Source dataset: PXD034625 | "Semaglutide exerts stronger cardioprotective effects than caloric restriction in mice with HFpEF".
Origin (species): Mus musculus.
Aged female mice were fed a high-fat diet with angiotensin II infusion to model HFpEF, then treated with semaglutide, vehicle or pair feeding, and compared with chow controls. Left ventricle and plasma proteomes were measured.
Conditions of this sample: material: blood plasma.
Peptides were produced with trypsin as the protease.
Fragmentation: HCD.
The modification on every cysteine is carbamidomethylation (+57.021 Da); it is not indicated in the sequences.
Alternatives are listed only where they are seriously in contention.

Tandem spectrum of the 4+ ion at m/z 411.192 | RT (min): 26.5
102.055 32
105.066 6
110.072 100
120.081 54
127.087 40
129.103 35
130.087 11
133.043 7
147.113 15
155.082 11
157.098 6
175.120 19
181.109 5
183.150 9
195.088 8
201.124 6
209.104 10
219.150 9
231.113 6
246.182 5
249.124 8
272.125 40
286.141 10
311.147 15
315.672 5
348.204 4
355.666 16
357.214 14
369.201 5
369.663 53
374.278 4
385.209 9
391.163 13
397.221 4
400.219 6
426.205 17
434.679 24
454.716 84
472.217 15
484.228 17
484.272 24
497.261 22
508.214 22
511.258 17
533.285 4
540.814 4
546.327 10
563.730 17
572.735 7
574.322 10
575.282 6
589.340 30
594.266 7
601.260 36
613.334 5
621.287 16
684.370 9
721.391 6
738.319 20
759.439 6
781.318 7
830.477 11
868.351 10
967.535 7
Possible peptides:
#1 VGDLLEFSCHS(fo)GHR (probable)
Modified residues: formylation on S11; Elemental formula: C69H104N22O23S; From protein: Complement factor H (Cfh, P06909); Taxon: Mus musculus; Observed mass: 1640.739 Da
Annotated peaks:
- 175.120: y(1)
- 369.201: y(3)
- 484.228: y(4)
- 621.287: y(5)
- 311.147: y(5)^2
- 781.318: y(6)
- 391.163: y(6)^2
- 868.351: y(7)
- 434.679: y(7)^2
- 508.214: y(8)^2
- 572.735: y(9)^2
- 157.098: b(2)
- 272.125: b(3)
- 385.209: b(4)
- 563.730: y(9)-H2O^2
- 129.103: a(2)
- 357.214: a(4)
- 286.141: int. GDL
- 102.055: imm E
- 110.072: imm H
- 120.081: imm F
- 133.043: imm C(cam)